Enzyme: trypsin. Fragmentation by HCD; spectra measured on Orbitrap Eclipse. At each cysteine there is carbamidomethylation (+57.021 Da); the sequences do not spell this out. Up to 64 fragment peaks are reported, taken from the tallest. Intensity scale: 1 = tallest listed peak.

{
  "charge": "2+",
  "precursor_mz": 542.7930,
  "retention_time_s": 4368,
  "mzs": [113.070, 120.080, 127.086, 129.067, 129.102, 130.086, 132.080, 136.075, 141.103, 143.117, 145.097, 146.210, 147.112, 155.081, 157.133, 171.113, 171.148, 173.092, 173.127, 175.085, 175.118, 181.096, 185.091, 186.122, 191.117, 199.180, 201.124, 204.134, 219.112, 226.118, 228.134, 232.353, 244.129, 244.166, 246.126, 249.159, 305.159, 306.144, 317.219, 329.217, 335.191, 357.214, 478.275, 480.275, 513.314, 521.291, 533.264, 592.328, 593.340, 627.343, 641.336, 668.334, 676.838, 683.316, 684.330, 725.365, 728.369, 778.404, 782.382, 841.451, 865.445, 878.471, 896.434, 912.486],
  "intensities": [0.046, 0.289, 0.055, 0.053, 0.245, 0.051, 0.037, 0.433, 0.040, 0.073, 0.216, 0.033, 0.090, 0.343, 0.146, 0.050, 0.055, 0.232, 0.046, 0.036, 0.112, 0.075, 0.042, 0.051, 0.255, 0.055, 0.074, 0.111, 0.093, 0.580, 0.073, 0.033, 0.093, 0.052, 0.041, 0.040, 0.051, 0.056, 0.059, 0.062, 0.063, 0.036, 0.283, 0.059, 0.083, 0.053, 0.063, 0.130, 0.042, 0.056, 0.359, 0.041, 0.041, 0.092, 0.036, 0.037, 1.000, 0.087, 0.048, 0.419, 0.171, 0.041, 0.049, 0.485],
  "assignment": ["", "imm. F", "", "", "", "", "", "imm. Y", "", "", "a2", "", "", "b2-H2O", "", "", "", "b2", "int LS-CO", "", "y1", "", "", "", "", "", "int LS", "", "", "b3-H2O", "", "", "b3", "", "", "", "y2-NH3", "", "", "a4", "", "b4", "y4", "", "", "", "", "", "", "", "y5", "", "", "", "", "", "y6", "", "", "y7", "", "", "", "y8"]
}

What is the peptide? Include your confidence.
ATALSYGVFR [99%]

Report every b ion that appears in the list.
b2, b3 and b4.